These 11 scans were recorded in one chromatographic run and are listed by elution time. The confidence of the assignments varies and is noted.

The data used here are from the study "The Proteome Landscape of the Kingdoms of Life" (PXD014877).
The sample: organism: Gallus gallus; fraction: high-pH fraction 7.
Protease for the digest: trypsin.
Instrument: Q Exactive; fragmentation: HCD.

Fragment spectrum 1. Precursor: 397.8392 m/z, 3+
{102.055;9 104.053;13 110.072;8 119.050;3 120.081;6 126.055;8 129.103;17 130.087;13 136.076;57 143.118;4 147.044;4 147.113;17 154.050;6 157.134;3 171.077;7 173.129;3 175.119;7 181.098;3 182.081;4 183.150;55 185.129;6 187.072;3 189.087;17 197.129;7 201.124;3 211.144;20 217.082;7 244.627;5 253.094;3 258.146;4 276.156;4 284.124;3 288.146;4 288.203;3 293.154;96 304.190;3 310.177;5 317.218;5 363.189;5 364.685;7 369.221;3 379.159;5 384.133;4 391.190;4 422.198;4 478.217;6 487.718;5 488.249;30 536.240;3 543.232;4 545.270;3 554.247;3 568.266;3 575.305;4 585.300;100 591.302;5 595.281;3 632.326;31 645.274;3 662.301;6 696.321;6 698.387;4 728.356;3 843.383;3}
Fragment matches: 102.06: imm(E) | 104.05: imm(M) | 110.07: imm(H) | 129.10: y(1)-H2O | 130.09: y(1)-NH3 | 147.11: y(1) | 189.09: a(2) | 217.08: b(2) | 258.15: y(2)-H2O | 276.16: y(2) | 363.19: y(3) | 364.69: y(6) 2+ | 422.20: y(7) 2+ | 478.22: y(4) | 487.72: y(8) 2+ | 543.23: y(9)-H2O 2+ | 591.30: y(5) | 728.36: y(6) | 843.38: y(7)
Likeliest peptide: SEMDHIDSEK as its M+1 isotope - 99%
Precursor neutral mass: 1190.496 Da (M+1 peak); Order not shown by the fragments: S1-E2

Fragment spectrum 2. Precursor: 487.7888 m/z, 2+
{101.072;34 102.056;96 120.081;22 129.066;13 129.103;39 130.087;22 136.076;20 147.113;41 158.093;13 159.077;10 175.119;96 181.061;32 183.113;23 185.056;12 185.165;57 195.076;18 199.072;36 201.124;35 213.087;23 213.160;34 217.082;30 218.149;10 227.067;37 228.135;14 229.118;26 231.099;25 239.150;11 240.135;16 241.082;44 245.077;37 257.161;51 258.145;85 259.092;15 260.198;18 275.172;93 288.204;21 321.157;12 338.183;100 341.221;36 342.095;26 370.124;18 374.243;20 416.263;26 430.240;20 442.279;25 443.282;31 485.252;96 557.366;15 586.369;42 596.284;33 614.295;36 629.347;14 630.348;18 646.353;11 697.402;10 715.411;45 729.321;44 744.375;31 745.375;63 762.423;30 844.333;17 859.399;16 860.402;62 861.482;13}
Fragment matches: nothing assigned
Likeliest peptide: no reliable match
Precursor neutral mass: 973.563 Da

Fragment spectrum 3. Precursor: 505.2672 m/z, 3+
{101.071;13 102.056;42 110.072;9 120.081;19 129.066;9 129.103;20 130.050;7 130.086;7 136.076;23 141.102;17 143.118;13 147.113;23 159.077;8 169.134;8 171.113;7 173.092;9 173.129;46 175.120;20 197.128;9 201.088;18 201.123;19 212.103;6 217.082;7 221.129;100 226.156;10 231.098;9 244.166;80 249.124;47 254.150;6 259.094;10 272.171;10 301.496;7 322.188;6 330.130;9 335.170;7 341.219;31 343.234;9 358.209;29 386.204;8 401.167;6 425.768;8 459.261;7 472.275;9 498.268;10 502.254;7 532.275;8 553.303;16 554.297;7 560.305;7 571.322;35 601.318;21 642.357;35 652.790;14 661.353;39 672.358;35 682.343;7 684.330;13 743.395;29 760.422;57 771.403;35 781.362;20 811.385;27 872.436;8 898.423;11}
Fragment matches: 102.06: imm(E) | 129.10: y(1)-H2O | 130.09: y(1)-NH3 | 147.11: y(1) | 226.16: y(2)-H2O | 244.17: y(2) | 330.13: internal AEE | 343.23: y(3) | 386.20: b(8) 2+ | 401.17: internal EAAE | 472.28: y(4) | 554.30: b(6)-NH3 | 571.32: b(6) | 601.32: y(5) | 642.36: b(7) | 672.36: y(6) | 743.40: y(7) | 771.40: b(8) | 872.44: y(8)
Likeliest peptide: K[+57.0215]VAASGAEAAEEVPK - 60%; [+57.0215]-KVAASGAEAAEEVPK - 10%; something unlisted - 30%
Positional isomers that this scan does not fully resolve.
Precursor neutral mass: 1512.780 Da

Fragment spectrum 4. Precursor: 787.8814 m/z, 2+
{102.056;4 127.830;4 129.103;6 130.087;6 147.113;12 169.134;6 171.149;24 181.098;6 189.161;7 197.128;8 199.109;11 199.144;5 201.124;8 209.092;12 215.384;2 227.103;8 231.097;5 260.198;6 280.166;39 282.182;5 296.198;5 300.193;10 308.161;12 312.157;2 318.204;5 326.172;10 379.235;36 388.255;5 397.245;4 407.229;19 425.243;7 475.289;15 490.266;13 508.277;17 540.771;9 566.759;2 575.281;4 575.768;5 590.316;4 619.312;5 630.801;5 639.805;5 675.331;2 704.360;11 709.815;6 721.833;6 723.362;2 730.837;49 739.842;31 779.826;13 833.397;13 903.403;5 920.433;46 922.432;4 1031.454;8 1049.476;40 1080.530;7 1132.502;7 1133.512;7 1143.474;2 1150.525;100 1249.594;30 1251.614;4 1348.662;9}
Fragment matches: 102.06: a(1) | 129.10: y(1)-H2O | 130.09: y(1)-NH3 | 147.11: y(1) | 169.13: internal PV-CO | 171.15: internal VV-CO | 197.13: internal PV | 199.11: a(2) | 199.14: internal VV | 201.12: internal VT | 209.09: b(2)-H2O | 227.10: b(2) | 231.10: internal TE | 260.20: y(2) | 282.18: internal VVT-H2O | 296.20: internal PVV | 300.19: internal VVT | 308.16: b(3)-H2O | 326.17: b(3) | 388.26: y(3) | 397.25: a(4) | 407.23: b(4)-H2O | 425.24: b(4) | 475.29: y(4) | 508.28: b(5)-H2O | 566.76: y(10)-H2O 2+ | 575.77: y(10) 2+ | 590.32: y(5) | 704.36: y(6) | 723.36: y(13) 2+ | 833.40: y(7) | 903.40: y(8)-NH3 | 920.43: y(8) | 1049.48: y(9) | 1150.53: y(10) | 1249.59: y(11) | 1348.66: y(12)
Likeliest peptide: EPVVTESENN[+0.9840]SQIK - 95%
Precursor neutral mass: 1573.748 Da; Order not shown by the fragments: none

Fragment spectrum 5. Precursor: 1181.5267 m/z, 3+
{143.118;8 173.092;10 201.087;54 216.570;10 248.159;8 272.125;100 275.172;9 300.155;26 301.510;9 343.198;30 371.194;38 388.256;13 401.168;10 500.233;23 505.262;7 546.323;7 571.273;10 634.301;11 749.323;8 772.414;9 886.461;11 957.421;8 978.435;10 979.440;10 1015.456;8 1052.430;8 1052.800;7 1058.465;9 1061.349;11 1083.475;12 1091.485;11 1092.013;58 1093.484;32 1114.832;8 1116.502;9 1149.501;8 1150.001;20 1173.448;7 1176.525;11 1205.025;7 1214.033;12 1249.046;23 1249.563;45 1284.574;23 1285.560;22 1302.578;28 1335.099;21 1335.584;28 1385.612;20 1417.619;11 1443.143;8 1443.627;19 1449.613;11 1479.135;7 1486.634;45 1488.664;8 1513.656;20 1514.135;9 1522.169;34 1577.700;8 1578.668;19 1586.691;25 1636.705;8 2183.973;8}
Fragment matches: 173.09: a(2) | 201.09: b(2) | 248.16: y(2) | 272.13: b(3) | 300.16: internal EAV | 343.20: a(4) | 371.19: b(4) | 500.23: b(5) | 505.26: y(4) | 571.27: b(6) | 634.30: y(5) | 749.32: y(6) | 957.42: b(10)-H2O | 978.44: y(8) | 979.44: y(8) iso1 | 1083.48: y(18)-NH3 2+ | 1092.01: y(18) 2+ | 1093.48: y(9) | 1114.83: y(30) 3+ | 1149.50: y(19) 2+ | 1150.00: y(19) 2+ iso1 | 1205.03: y(20)-NH3 2+ | 1249.05: y(21) 2+ | 1284.57: y(22) 2+ | 1302.58: y(11)-H2O | 1335.10: y(23) 2+ | 1385.61: y(24) 2+ | 1443.14: y(25) 2+ | 1449.61: y(12) | 1486.63: y(26) 2+ | 1513.66: y(27)-NH3 2+ | 1522.17: y(27) 2+ | 1577.70: y(28)-H2O 2+ | 1586.69: b(16)
Likeliest peptide: AEAVEASDTTAAQDPEK[+57.0215]NAHENIDTQDEQETK - 60%; AEAVEASDTTAAQDPE[+57.0215]KNAHENIDTQDEQETK - 5%; something unlisted - 35%
Positional isomers that this scan does not fully resolve.
Precursor neutral mass: 3541.558 Da

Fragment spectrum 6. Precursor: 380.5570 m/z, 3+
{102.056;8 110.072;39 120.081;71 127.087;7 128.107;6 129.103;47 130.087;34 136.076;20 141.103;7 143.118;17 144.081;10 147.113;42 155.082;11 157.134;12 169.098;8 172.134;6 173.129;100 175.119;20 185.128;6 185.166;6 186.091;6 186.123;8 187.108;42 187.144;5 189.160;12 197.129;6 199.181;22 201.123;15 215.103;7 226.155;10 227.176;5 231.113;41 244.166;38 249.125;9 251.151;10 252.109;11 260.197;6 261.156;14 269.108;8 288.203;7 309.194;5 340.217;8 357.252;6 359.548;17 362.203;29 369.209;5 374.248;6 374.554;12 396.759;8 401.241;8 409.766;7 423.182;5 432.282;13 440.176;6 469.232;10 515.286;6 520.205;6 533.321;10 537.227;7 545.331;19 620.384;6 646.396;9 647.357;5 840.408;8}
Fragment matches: 102.06: a(1) | 110.07: imm(H) | 120.08: imm(F) | 129.10: y(1)-H2O | 130.09: y(1)-NH3 | 147.11: y(1) | 226.16: y(2)-H2O | 244.17: y(2) | 249.13: a(2) | 340.22: y(5) 2+ | 357.25: y(3) | 374.55: precursor-H2O 3+ | 396.76: y(6) 2+ | 432.28: y(7) 2+ | 533.32: y(4)-H2O
Likeliest peptide: EFALKH[+57.0215]LPK - 60%; EFALK[+57.0215]HLPK - 15%; something unlisted - 25%
Positional isomers that this scan does not fully resolve.
Precursor neutral mass: 1138.649 Da

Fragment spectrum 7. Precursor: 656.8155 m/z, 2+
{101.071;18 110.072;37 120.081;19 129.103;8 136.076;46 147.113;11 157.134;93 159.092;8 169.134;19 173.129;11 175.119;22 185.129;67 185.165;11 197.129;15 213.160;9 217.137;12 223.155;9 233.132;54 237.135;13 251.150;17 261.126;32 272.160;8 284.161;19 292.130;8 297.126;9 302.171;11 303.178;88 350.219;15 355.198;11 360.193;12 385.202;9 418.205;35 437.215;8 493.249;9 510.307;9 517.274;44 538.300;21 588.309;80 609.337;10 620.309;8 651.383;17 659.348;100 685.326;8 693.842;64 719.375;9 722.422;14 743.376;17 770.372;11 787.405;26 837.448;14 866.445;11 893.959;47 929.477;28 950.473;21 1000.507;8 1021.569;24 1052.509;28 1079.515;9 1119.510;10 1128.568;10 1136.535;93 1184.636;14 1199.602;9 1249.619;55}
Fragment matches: 120.08: imm(F) | 129.10: y(1)-H2O | 147.11: y(1) | 197.13: b(2)-CH4SO | 233.13: a(2) | 261.13: b(2) | 360.19: y(6) 2+ | 620.31: y(5) | 719.38: y(6) | 743.38: b(7)-CH4SO | 866.45: y(7) | 1052.51: y(9)
Likeliest peptide: M[+15.9949]LGEFVNMVEK - 55%; something unlisted - 45%
Precursor neutral mass: 1311.616 Da

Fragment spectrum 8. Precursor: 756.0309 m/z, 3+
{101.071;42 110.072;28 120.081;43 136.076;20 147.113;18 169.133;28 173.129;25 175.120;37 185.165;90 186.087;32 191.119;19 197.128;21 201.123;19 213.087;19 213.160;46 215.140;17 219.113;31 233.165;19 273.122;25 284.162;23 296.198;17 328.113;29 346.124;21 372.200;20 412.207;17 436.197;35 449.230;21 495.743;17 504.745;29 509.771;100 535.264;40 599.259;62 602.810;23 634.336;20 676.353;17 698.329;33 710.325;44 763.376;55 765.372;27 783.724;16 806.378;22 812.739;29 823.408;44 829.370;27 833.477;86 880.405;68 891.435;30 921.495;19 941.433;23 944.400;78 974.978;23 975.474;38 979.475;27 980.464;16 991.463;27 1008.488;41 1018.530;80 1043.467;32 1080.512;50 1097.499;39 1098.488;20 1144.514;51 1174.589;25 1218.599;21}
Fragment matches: 101.07: a(1) | 110.07: imm(H) | 136.08: imm(Y) | 175.12: y(1) | 372.20: y(4)-CH4SO | 412.21: b(8) 2+ | 436.20: y(4) | 495.74: b(10)-H2O 2+ | 504.75: b(10) 2+ | 535.26: y(5)-CH4SO | 599.26: y(5) | 602.81: b(12)-H2O 2+ | 634.34: y(6)-CH4SO | 698.33: y(6) | 710.33: b(7) | 765.37: y(7)-CH4SO | 806.38: b(8)-NH3 | 823.41: b(8) | 829.37: y(7) | 880.41: y(8)-CH4SO | 944.40: y(8) | 979.48: y(9)-CH4SO | 991.46: b(10)-NH3 | 1008.49: b(10) | 1043.47: y(9) | 1080.51: y(10)-CH4SO | 1144.51: y(10)
Likeliest peptide: QQHGSTAIGQITVDMVYGGM[+15.9949]R as its M+1 isotope - 99%
Precursor neutral mass: 2265.071 Da (M+1 peak); Order not shown by the fragments: Q1-A7, G9-Q10, G18-M20

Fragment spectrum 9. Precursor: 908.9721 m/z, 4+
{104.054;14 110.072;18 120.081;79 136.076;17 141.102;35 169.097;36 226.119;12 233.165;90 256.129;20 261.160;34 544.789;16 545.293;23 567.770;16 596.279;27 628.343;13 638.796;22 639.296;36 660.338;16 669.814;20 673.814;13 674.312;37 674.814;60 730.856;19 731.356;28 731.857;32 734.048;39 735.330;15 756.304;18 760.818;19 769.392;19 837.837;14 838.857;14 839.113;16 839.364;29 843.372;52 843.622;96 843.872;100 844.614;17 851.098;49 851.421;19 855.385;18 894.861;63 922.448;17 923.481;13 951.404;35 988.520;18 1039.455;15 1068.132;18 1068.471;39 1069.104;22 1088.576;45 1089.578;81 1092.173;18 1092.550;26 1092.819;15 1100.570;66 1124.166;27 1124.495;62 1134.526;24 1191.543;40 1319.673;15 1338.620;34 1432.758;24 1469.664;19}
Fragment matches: 110.07: imm(H) | 136.08: imm(Y) | 660.34: b(12) 2+ | 734.05: y(21) 3+ | 1100.57: y(21) 2+ | 1319.67: b(12) | 1432.76: b(13)
Likeliest peptide: GDLQQQNITHIAIPQEAYNAVHVSGSPTTLTTVK as its M+1 isotope - 40%; something unlisted - 60%
Precursor neutral mass: 3631.859 Da (M+1 peak)

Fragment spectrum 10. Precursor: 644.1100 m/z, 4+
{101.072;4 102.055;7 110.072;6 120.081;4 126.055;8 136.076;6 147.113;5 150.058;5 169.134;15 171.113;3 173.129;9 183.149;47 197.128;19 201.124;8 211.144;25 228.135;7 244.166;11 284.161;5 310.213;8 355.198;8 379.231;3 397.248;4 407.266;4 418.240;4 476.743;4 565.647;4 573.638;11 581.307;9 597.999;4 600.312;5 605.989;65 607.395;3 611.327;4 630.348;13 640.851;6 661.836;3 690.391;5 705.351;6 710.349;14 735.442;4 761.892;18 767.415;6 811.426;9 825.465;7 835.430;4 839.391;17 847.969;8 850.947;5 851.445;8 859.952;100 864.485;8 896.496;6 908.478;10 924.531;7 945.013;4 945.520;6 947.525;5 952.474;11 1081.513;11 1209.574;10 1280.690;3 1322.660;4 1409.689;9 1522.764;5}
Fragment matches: 110.07: imm(H) | 147.11: y(1) | 173.13: a(2) | 201.12: b(2) | 244.17: y(2) | 284.16: b(3)-H2O | 355.20: b(4)-H2O | 565.65: y(16) 3+ | 598.00: y(17) 3+ | 630.35: y(18) 3+ | 825.47: y(8)-NH3 | 847.97: y(16) 2+ | 896.50: y(17) 2+ | 945.01: y(18) 2+ | 945.52: y(18) 2+ iso1
Likeliest peptide: SLTALPTPPPPVHLDHGVDSALLPK as its M+1 isotope - 60%; something unlisted - 40%
Precursor neutral mass: 2572.411 Da (M+1 peak)

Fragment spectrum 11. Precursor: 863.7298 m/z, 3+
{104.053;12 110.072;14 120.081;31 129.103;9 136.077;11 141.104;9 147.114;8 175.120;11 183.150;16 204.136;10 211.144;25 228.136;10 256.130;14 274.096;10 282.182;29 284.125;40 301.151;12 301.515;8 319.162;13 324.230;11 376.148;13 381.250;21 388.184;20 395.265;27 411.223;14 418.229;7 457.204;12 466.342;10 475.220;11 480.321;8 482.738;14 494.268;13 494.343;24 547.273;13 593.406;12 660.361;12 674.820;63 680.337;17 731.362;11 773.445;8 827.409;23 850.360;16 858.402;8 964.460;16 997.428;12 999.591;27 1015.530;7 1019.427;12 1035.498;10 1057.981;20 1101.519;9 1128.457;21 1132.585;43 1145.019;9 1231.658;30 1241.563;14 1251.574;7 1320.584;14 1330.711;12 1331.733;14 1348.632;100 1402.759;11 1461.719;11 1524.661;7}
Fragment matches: 104.05: imm(M) | 110.07: imm(H) | 120.08: imm(F) | 136.08: imm(Y) | 175.12: y(1) | 183.15: internal LP-CO | 211.14: internal LP | 284.13: b(2)-NH3 | 301.15: b(2) | 376.15: internal PYD | 388.18: b(3) | 457.20: b(4)-H2O | 475.22: b(4) | 482.74: y(8) 2+ | 494.27: y(4) | 674.82: y(12) 2+ | 680.34: y(6) | 731.36: y(13) 2+ | 827.41: y(7) | 850.36: b(7) | 964.46: y(8) | 997.43: b(8) | 1035.50: y(9) | 1057.98: y(18) 2+ | 1101.52: y(19) 2+ | 1128.46: b(9) | 1145.02: y(20) 2+ | 1241.56: b(10) | 1251.57: y(11) | 1320.58: b(11)-H2O | 1348.63: y(12) | 1461.72: y(13)
Likeliest peptide: DK[+57.0215]SSPYDFMLPSEAHFADYVGR - 65%; [+57.0215]-DKSSPYDFMLPSEAHFADYVGR - 5%; something unlisted - 30%
Positional isomers that this scan does not fully resolve.
Precursor neutral mass: 2588.168 Da